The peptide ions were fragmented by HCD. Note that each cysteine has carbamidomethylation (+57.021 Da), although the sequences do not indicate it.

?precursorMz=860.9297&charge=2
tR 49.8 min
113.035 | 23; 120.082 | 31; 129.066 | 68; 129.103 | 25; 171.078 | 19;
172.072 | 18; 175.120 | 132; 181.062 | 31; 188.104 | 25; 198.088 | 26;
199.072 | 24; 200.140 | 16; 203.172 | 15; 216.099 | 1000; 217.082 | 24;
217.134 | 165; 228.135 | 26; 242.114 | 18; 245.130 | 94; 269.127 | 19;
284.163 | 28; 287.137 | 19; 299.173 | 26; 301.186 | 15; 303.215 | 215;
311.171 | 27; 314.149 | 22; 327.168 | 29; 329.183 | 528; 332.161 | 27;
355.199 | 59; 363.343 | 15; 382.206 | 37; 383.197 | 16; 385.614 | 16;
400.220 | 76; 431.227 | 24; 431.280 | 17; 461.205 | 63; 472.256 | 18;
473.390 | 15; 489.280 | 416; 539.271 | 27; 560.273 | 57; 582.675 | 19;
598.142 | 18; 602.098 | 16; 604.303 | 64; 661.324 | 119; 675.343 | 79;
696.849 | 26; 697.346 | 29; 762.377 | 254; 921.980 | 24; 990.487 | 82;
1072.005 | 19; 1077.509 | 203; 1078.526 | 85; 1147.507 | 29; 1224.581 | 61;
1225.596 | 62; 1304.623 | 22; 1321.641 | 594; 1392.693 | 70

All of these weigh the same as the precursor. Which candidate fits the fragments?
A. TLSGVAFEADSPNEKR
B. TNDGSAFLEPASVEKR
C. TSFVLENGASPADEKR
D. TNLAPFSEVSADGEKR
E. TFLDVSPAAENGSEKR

Final answer: D, TNLAPFSEVSADGEKR.

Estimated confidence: 0.99
Fragment matches:
ion	m/z
F immonium	120.082
y1	175.120
a2	188.104
b2-H2O	198.088
b2-NH3	199.072
int. NL-CO	200.140
b2	216.099
int. SE	217.082
int. PF-CO	217.134
int. NL	228.135
int. PF	245.130
int. NLA	299.173
a3	301.186
y2	303.215
b3-H2O	311.171
int. PFS-H2O	314.149
b3	329.183
int. PFS	332.161
b4-H2O	382.206
b4-NH3	383.197
b4	400.220
y8 2+	431.227
int. PFSE	461.205
y4-NH3	472.256
y4	489.280
int. PFSEV	560.273
y5	604.303
y12 2+	661.324
y6	675.343
y13 2+	696.849
y13 2+ isotope	697.346
y7	762.377
y9	990.487
y10	1077.509
y11	1224.581
y12-NH3	1304.623
y12	1321.641